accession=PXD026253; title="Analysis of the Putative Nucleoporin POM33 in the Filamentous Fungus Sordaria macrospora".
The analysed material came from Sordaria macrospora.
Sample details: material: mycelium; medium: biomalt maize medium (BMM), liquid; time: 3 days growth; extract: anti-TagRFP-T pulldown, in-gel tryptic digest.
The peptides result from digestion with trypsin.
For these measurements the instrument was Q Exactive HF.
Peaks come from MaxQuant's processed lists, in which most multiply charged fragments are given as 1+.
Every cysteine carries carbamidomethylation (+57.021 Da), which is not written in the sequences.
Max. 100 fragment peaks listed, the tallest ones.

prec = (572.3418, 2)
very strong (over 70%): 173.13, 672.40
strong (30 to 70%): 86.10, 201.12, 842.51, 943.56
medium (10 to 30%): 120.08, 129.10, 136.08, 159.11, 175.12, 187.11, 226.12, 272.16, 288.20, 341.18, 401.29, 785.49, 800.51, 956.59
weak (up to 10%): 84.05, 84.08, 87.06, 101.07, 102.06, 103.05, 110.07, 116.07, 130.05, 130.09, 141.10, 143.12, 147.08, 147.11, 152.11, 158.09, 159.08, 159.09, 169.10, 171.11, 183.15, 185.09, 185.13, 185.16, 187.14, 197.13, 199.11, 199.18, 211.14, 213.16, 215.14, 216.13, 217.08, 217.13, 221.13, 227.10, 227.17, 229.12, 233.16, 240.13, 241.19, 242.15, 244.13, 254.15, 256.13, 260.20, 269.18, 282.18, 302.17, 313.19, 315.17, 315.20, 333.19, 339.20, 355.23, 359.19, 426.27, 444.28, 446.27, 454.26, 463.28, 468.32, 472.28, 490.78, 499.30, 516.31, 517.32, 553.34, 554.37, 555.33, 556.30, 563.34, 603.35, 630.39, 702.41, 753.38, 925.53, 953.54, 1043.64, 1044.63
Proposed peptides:
1. SLTGLVGDLLR: high
Elemental formula: C50H90N14O16
Error: +2.7 ppm
Matched intensity: 64%
Backbone bonds with an ion: 8 of 10
Protein match: PH domain-containing protein (SMACR_01261, A0A8S8ZXG5)
Protein positions: 644-654
Observed mass: 1142.669 Da
Fragment assignments:
175.12 → y1 +R
288.20 → y2 +L
401.29 → y3 +L
516.31 → y4 +D
672.40 → y6 +VG
785.49 → y7 +L
842.51 → y8 +G
943.56 → y9 +T
201.12 → b2 +SL
302.17 → b3 +T
359.19 → b4 +G
472.28 → b5 +L
158.09 → y1-NH3
463.28 → y9-H2O++
341.18 → b4-H2O
454.26 → b5-H2O
553.34 → b6-H2O
173.13 → a2
444.28 → a5
143.12 → int(GL-CO)
159.08 → int(TG)
171.11 → int(GL)
185.16 → int(LV-CO)
187.14 → int(LT-CO)
197.13 → int(LT-H2O)
199.18 → int(LL-CO)
213.16 → int(LV)
215.14 → int(LT)
227.17 → int(LL)
229.12 → int(DL)
254.15 → int(LTG-H2O)
272.16 → int(LTG)
86.10 → immonium L/I